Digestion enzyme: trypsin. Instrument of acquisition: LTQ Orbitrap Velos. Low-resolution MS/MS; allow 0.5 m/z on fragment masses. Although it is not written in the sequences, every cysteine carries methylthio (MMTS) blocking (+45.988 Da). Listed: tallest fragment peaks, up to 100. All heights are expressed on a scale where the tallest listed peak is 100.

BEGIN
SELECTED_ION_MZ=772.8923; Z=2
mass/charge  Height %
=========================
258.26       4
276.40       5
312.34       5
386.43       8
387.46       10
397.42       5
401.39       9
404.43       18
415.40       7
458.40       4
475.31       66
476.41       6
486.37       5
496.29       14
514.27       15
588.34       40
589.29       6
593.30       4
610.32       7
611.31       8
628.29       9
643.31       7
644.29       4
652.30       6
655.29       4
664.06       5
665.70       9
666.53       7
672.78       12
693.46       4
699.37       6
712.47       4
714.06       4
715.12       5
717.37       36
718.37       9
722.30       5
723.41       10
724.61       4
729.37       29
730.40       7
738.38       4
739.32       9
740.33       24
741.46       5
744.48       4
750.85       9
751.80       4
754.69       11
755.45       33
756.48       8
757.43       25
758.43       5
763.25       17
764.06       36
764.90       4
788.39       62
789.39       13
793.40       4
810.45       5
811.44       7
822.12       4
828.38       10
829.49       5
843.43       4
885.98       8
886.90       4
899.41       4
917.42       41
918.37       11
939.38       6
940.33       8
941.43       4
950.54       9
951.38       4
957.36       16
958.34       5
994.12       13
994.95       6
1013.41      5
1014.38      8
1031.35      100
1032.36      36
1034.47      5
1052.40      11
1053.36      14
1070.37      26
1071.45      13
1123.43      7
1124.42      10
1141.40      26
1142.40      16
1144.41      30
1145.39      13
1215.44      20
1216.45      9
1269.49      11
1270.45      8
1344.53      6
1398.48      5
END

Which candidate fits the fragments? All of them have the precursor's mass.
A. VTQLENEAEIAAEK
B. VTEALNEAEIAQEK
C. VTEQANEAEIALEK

B. Per candidate, the matched b and y ions number 8 for A, 23 for B and 11 for C.

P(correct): 0.99
Annotation: {"y9": 1031.35, "y4": 475.31, "y7": 788.39, "y8": 917.42, "y5": 588.34, "prec-H2O^2+": 764.06, "y9 13C": 1032.36, "y6": 717.37, "y10": 1144.41, "a7": 729.37, "b11": 1141.40, "b10": 1070.37, "b7": 757.43, "b7-NH3": 740.33, "y11": 1215.44, "y3": 404.43, "b11 13C": 1142.40, "b9": 957.36, "b5": 514.27, "b10-NH3": 1053.36, "b5-H2O": 496.29, "y7 13C": 789.39, "y10 13C": 1145.39, "b10 13C": 1071.45, "y12^2+": 672.78, "y8 13C": 918.37, "b10-H2O": 1052.40, "b12": 1269.49, "y13^2+": 723.41, "b11-NH3": 1124.42, "b8": 828.38, "b7-H2O": 739.32, "b4": 401.39, "b6": 628.29, "y11 13C": 1216.45, "y6 13C": 718.37, "b6-NH3": 611.31, "y9-NH3": 1014.38, "b12 13C": 1270.45, "b9-NH3": 940.33, "b11-H2O": 1123.43, "b8-NH3": 811.44, "b6-H2O": 610.32, "y6-H2O": 699.37, "y5 13C": 589.29, "b9-H2O": 939.38, "y4 13C": 476.41, "y12": 1344.53, "a5": 486.37, "b8 13C": 829.49, "b8-H2O": 810.45, "b9 13C": 958.34, "b7-NH3 13C": 741.46, "b7 13C": 758.43, "y9-H2O": 1013.41, "b9-NH3 13C": 941.43, "y8-H2O": 899.41}